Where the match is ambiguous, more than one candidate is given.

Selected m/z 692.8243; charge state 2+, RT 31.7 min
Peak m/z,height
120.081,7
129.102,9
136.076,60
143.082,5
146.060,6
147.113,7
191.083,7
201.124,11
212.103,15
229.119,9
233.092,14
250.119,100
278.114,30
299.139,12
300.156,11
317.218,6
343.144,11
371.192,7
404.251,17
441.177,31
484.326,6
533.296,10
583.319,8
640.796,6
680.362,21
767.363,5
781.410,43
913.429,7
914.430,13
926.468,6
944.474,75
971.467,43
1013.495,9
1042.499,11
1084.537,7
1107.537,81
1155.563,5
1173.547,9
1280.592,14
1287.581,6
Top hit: NYYYTFESGLK, probability 99%
Formula: C66H89N13O20; Theoretical neutral mass: 1383.6347 Da; Intensity explained: 67%; Cleavages seen: 8 of 10; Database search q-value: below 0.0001; Precursor neutral mass: 1383.634 Da; Order not fixed by the main ion series: N1-Y2, G9-L10
Fragment ions:
- 120.081: imm(F)
- 129.102: y(1)-H2O
- 136.076: imm(Y)
- 147.113: y(1)
- 250.119: a(2)
- 278.114: b(2)
- 317.218: y(3)
- 404.251: y(4)
- 441.177: b(3)
- 533.296: y(5)
- 680.362: y(6)
- 781.410: y(7)
- 926.468: y(8)-H2O
- 944.474: y(8)
- 1107.537: y(9)

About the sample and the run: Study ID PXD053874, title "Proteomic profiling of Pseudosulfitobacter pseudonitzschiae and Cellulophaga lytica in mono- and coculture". Organisms in this study: Cellulophaga lytica and Pseudosulfitobacter pseudonitzschiae. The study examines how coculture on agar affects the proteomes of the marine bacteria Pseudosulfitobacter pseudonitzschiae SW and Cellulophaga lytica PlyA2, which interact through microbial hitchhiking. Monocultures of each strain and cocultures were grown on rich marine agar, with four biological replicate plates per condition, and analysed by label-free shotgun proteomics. Sample details: material: cells from agar colonies; medium: RMAR agar (1.2% agar). Proteolysis: trypsin. These are HCD spectra acquired on Orbitrap Exploris 480.